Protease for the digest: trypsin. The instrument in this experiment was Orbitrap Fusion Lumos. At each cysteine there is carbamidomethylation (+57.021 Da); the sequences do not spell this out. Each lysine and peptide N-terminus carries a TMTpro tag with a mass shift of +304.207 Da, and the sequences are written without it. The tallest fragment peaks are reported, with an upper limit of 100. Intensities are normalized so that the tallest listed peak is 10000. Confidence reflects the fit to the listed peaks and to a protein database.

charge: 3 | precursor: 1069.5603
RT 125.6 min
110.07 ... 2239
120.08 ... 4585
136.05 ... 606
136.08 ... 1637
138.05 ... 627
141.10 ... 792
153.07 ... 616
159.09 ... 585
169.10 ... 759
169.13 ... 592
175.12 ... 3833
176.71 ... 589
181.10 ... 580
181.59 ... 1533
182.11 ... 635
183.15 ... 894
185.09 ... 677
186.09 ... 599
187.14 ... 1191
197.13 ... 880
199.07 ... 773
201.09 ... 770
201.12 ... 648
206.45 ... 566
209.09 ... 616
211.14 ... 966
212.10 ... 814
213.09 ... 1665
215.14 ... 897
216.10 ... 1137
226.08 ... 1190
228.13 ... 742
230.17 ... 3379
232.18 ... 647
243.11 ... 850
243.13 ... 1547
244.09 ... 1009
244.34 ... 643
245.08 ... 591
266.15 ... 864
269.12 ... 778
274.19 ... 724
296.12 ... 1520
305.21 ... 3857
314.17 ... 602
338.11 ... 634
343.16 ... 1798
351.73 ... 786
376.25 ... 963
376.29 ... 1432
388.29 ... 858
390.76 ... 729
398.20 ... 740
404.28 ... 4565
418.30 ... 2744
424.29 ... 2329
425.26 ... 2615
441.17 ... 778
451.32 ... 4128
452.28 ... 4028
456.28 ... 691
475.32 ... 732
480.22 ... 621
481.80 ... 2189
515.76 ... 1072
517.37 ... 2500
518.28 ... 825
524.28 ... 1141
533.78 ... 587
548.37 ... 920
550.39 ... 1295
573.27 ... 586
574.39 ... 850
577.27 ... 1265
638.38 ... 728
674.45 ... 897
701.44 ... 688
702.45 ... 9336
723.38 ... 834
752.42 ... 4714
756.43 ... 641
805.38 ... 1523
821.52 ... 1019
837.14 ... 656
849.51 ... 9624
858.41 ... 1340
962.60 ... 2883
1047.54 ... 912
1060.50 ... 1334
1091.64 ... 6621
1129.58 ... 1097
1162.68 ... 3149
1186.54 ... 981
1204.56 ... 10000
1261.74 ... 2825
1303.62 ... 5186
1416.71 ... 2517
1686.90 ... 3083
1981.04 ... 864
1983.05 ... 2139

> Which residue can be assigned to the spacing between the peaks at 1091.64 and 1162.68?
Subtraction gives 71.04, which matches the residue mass of alanine (A) (71.04).

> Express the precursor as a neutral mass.
3205.659 Da [(m/z − 1.00728) × 3].

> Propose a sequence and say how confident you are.
* VIGQFLEAVDQNTAIVGSTTGSNYYVR (firm)

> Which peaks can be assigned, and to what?
120.08 [imm. F]; 136.08 [imm. Y]; 175.12 [y1]; 186.09 [int(GQ)]; 201.09 [int(EA)]; 215.14 [int(LE-CO)]; 216.10 [int(NT)]; 243.11 [int(QN)]; 243.13 [int(LE)]; 244.09 [int(DQ)]; 274.19 [y2]; 305.21 [intact tag]; 314.17 [int(LEA)]; 343.16 [int(VDQ)]; 376.29 [a1]; 404.28 [b1]; 517.37 [b2]; 574.39 [b3]; 674.45 [a4]; 702.45 [b4]; 821.52 [a5]; 849.51 [b5]; 858.41 [y7]; 962.60 [b6]; 1060.50 [y9]; 1091.64 [b7]; 1162.68 [b8]; 1186.54 [y11-H2O]; 1204.56 [y11]; 1261.74 [b9]; 1303.62 [y12]; 1416.71 [y13]

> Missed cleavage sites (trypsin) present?
None.

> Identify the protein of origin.
26S proteasome regulatory subunit 6B (Psmc4, P54775), residues 88 to 114.

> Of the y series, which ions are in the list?
y1, y2, y7, y9, y11, y12 and y13.